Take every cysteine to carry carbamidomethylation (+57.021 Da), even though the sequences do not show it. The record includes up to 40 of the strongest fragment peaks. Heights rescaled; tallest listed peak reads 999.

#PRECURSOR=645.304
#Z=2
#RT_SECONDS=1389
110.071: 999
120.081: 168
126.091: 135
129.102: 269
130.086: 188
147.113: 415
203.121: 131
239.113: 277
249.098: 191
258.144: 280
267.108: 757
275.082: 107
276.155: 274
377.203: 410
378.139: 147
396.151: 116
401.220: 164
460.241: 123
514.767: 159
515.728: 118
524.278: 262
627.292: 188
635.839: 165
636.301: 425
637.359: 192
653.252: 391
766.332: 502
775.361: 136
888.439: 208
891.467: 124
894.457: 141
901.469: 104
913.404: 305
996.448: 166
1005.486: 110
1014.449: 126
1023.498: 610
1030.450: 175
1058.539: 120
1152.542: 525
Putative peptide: HEEQELFTEK
Match confidence: firm
Chemical formula: C56H84N14O21 | Share of listed intensity explained: 77% | Bonds covered: 8 of 9 | Cleavage: one end was not made by the enzyme
Matched peaks: imm H 110.071; imm F 120.081; y1-H2O 129.102; y1-NH3 130.086; y1 147.113; a2 239.113; b2-H2O 249.098; y2-H2O 258.144; b2 267.108; y2 276.155; y3 377.203; b3-H2O 378.139; b3 396.151; precursor-H2O++ 636.301; y5 637.359; b5 653.252; b6 766.332; y7 894.457; b7 913.404; b8-H2O 996.448; y8-H2O 1005.486; b8 1014.449; y8 1023.498; y9 1152.542

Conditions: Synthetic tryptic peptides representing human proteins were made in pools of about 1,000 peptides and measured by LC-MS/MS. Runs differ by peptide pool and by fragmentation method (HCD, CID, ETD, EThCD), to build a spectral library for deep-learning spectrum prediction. Recorded for this sample: run type: standard; material: synthetic tryptic peptide pool. Fragment spectra were generated by HCD and measured on Orbitrap Fusion ETD. The sample consists of synthetic peptides.